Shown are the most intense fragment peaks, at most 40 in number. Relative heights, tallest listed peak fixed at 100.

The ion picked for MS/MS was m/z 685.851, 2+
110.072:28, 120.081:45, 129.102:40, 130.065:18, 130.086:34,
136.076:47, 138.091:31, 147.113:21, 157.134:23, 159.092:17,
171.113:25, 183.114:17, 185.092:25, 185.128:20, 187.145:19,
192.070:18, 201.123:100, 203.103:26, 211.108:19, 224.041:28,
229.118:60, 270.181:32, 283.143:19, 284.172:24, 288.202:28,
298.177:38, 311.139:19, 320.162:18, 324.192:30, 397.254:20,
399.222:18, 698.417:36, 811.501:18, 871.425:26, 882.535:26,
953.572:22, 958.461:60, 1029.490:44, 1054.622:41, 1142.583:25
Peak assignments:
mz,ion
136.076,immonium Y
201.123,a2
211.108,b2-H2O
229.118,b2
288.202,y2
324.192,b3-H2O
871.425,y6
958.461,y7
1029.490,y8
1142.583,y9
Candidate: EVLASYEQYLR, 99%
Mods: none; Formula: C62H95N15O20; Theoretical neutral mass: 1369.6878 Da; Cleavages seen: 5 of 10; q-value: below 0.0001; From protein: Uncharacterized protein YpoC (ypoC, P39789); Protein positions: 6-16; Protein's organism: Bacillus subtilis; Order not fixed by the main ion series: E1-V2, Y6-Y9, L10-R11

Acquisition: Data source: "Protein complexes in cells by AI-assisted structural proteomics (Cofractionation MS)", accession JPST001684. The material is from Bacillus subtilis subsp. subtilis str. 168. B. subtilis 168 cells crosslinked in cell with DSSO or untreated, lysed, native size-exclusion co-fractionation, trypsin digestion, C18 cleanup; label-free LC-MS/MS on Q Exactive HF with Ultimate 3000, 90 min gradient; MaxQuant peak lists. Sample details: strain: 168. The digest was prepared with trypsin.